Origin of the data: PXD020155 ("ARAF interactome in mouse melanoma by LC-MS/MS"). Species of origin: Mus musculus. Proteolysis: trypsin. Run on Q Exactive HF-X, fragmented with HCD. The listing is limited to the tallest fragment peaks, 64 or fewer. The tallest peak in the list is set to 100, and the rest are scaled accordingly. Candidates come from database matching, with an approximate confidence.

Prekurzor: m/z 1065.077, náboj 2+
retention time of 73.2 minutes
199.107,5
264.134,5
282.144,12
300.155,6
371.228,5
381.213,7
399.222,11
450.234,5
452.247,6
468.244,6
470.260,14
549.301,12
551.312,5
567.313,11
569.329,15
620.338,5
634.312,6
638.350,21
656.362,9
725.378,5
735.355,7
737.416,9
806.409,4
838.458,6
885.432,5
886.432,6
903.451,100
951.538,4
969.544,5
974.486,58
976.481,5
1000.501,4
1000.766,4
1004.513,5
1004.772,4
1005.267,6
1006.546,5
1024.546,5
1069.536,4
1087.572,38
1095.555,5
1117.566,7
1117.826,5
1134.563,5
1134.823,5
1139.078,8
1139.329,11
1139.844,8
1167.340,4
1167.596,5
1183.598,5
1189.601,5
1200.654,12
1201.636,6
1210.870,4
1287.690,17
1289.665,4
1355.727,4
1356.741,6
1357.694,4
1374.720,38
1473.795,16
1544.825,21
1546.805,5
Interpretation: SVPTTVAVSSLLAPATNQSSAK
Confidence in the match: 99%
PTMs: none
Matched intensity: 68%
Bond coverage: 10 of 21
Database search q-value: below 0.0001
Species: Mus musculus
Precursor neutral mass: 2128.139 Da
Residues whose order the peaks leave open: S1-V6, P14-A15, N17-K22
Interpreted peaks:
199.107	int PT
282.144	int PTT-H2O
300.155	int PTT
371.228	int TVAV
399.222	int VPTT
468.244	b5-H2O
470.260	int PTTVA
567.313	b6-H2O
569.329	int PTTVAV
634.312	y6
638.350	b7-H2O
656.362	b7
735.355	y7
737.416	b8-H2O
885.432	y9-H2O
886.432	y9-NH3
903.451	y9
974.486	y10
1087.572	y11
1200.654	y12
1287.690	y13
1357.694	y14-NH3
1374.720	y14
1473.795	y15
1544.825	y16